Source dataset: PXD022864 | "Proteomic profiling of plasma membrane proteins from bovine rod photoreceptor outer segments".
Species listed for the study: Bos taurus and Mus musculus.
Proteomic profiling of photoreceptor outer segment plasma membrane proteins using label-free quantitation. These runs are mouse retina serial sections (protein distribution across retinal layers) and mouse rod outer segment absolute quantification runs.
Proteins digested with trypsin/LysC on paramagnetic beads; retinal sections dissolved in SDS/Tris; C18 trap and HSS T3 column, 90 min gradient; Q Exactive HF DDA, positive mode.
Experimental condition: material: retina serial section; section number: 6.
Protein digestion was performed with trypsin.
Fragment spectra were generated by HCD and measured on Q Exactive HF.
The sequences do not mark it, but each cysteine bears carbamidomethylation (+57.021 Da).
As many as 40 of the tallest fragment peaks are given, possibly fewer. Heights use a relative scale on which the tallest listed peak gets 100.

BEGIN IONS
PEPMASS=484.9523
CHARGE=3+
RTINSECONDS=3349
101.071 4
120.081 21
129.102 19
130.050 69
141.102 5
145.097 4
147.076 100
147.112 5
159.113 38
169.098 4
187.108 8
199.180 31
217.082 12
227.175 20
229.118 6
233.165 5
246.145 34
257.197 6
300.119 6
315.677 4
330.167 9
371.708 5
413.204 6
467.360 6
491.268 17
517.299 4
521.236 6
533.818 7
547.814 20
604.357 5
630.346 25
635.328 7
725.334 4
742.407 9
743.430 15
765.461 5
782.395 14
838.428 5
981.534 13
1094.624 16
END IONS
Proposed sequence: KKPAGPSVSELIVQ, very likely
Modified residues: none
Elemental formula: C65H113N17O20
Calculated monoisotopic mass: 1451.8348 Da
Backbone bonds with an ion: 6 of 13
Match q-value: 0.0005
Observed mass: 1451.835 Da
Specificity: one end was not made by the enzyme
Explained peaks: 101.071 -> imm. Q | 129.102 -> b2^2 | 130.050 -> y1-NH3 | 141.102 -> PA-CO internal | 147.076 -> y1 | 159.113 -> SV-CO internal | 169.098 -> PA internal | 187.108 -> SV internal | 199.180 -> LI-CO internal | 217.082 -> SE internal | 227.175 -> LI internal | 229.118 -> y2-NH3 | 246.145 -> y2 | 257.197 -> b2 | 330.167 -> SEL internal | 491.268 -> b10^2 | 547.814 -> b11^2 | 604.357 -> b12^2 | 765.461 -> b8 | 981.534 -> b10 | 1094.624 -> b11